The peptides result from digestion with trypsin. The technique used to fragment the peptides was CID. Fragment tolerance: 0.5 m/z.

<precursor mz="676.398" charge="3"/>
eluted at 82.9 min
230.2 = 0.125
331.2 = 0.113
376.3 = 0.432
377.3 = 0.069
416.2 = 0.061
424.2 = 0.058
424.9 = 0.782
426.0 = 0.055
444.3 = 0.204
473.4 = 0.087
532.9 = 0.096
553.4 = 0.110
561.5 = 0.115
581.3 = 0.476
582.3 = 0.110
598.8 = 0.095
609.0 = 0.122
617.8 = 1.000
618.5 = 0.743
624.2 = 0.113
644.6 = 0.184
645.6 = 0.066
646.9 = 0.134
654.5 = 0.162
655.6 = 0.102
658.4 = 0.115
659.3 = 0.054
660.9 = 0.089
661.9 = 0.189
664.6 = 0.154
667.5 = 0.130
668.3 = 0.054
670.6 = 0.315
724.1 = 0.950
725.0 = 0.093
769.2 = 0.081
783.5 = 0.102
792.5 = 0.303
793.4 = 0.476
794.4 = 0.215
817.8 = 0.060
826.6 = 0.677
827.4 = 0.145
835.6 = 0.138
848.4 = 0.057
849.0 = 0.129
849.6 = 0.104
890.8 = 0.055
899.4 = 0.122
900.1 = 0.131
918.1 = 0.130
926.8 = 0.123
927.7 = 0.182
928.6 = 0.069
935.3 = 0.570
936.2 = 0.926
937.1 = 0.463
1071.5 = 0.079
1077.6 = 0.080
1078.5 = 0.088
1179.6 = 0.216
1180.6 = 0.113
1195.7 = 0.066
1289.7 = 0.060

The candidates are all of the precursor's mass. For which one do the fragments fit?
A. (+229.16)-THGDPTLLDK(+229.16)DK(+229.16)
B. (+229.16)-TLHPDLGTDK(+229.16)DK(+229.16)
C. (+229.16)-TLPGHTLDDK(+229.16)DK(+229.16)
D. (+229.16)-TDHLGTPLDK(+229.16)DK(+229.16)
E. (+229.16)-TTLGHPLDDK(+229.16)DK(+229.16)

(+229.16)-TLHPDLGTDK(+229.16)DK(+229.16), candidate B.

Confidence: confident
Peak annotations:
* 331.2 = b1
* 376.3 = y1
* 377.3 = y1 iso1
* 424.9 = y3^2
* 444.3 = b2
* 532.9 = b8^2 or y5^2
* 553.4 = a3
* 561.5 = y6^2
* 581.3 = b3
* 582.3 = b3 iso1
* 609.0 = y7-H2O^2
* 617.8 = y7^2
* 670.6 = parent-H2O^3
* 724.1 = y9^2
* 769.2 = b10^2
* 783.5 = y10-H2O^2
* 792.5 = y10^2
* 793.4 = b5
* 794.4 = b5 iso1
* 826.6 = b11^2
* 849.0 = y11^2
* 1179.6 = b9
* 1180.6 = b9 iso1